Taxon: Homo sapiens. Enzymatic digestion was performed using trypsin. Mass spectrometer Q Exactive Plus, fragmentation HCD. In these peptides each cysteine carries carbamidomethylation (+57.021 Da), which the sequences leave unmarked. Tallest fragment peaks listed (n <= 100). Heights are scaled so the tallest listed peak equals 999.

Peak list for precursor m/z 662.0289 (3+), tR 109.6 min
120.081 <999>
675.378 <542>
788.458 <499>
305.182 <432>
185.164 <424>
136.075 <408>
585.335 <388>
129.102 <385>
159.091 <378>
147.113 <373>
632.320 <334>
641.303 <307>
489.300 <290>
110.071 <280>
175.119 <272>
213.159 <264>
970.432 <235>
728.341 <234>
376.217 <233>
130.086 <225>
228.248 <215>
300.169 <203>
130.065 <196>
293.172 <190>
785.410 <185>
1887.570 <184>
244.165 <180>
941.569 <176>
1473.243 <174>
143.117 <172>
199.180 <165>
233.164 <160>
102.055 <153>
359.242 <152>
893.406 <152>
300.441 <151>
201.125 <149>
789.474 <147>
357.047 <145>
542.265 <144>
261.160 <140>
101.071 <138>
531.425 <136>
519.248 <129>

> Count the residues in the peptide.
17 residues in total.

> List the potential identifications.
DFHQLSQNLLLWLASAK (confidence 99%)

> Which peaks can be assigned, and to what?
101.071 (immonium Q) | 110.071 (immonium H) | 120.081 (immonium F) | 129.102 (y(1)-H2O) | 130.086 (y(1)-NH3) | 147.113 (y(1)) | 159.091 (immonium W) | 201.125 (y(2)-NH3) | 300.169 (internal LW) | 305.182 (y(3)) | 376.217 (y(4)) | 489.300 (y(5)) | 542.265 (b(9)++) | 641.303 (b(5)) | 675.378 (y(6)) | 728.341 (b(6)) | 788.458 (y(7)) | 970.432 (b(8))